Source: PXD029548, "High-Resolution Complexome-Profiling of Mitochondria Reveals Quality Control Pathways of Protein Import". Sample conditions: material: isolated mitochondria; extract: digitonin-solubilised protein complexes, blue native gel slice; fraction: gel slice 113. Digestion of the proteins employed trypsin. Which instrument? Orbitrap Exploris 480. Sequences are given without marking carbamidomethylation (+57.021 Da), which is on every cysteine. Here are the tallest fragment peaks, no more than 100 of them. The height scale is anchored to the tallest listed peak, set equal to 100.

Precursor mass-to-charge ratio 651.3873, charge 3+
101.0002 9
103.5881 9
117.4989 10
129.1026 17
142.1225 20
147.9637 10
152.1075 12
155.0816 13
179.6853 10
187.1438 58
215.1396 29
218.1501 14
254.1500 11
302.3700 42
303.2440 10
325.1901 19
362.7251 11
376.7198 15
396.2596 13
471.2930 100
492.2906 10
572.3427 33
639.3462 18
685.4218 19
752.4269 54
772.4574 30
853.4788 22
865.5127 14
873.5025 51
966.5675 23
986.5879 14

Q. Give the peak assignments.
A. y_2 +AK (218.1501), y_5 +PGV (471.2930), y_6 +T (572.3427), y_7 +L (685.4218), y_8 +S (772.4574), y_9 +T (873.5025), y_10 +I (986.5879), b_2 +LT (215.1396), b_7^2 (362.7251), b_8 +E (853.4788), b_9 +L (966.5675), y_1-18 (129.1026), a_2 (187.1438), int(PG) (155.0816), int(PGV) (254.1500), int(PGVA) (325.1901), int(PGLK) (396.2596), int(PGLKNE) (639.3462)

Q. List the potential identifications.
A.
1. LTPGLKNELITSLTPGVAK	99%

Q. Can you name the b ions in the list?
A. b2, b7, b8 and b9.

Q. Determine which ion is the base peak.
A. That peak, m/z 471.2930, is y_5: the last 5 residues (PGVAK), charge 1+.

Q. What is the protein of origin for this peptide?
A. Non-selective voltage-gated ion channel 1 (POR1, P04840), residues 90 to 108.

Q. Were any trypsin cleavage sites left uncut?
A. 1 found, after K6.